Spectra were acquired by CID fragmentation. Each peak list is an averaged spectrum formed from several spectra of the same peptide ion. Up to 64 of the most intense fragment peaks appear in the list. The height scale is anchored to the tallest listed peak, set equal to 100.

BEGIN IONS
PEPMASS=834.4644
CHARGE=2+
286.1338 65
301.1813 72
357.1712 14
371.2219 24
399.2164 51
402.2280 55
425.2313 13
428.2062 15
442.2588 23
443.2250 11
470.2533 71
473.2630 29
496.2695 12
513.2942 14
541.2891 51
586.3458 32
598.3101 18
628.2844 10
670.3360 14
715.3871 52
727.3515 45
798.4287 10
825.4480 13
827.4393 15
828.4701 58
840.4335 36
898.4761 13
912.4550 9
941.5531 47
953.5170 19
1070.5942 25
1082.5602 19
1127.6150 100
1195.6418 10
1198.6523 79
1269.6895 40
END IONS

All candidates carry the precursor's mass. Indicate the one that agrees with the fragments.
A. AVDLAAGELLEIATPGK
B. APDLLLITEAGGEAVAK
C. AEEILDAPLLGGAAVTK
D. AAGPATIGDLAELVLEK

Option A, AVDLAAGELLEIATPGK.

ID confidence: high
Peak labels: 286.1338 -> b3; 301.1813 -> y3; 371.2219 -> a4; 399.2164 -> b4; 402.2280 -> y4; 442.2588 -> a5; 470.2533 -> b5; 473.2630 -> y5; 513.2942 -> a6; 541.2891 -> b6; 586.3458 -> y6; 598.3101 -> b7; 715.3871 -> y7; 727.3515 -> b8; 825.4480 -> precursor-H2O++; 828.4701 -> y8; 840.4335 -> b9; 941.5531 -> y9; 953.5170 -> b10; 1070.5942 -> y10; 1082.5602 -> b11; 1127.6150 -> y11; 1195.6418 -> b12; 1198.6523 -> y12; 1269.6895 -> y13